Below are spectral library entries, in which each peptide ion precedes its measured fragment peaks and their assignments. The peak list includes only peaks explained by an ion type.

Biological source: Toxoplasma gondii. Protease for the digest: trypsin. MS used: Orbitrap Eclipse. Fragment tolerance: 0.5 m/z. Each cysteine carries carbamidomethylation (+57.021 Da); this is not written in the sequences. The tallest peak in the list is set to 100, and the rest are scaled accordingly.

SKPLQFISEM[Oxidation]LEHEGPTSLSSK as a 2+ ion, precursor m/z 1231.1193
129.1 39 y1-H2O
216.1 20 b2
321.2 40 y3
434.3 18 y4
521.4 27 y5
537.3 19 b5-NH3
554.4 14 b5
701.5 18 b6
719.5 32 y7
720.4 14 y7 iso1
776.5 88 y8
777.5 28 y8 iso1
814.7 21 b7
905.5 33 y9
906.5 16 y9 iso1
1030.7 15 b9
1042.6 62 y10
1043.6 32 y10 iso1
1124.0 100 y20^2+
1171.7 22 y11
1172.7 15 y11 iso1
1222.5 53 p-H2O^2+
1284.8 17 y12
1647.9 34 y15
1648.9 25 y15 iso1
1761.0 17 y16
Reliability: almost certain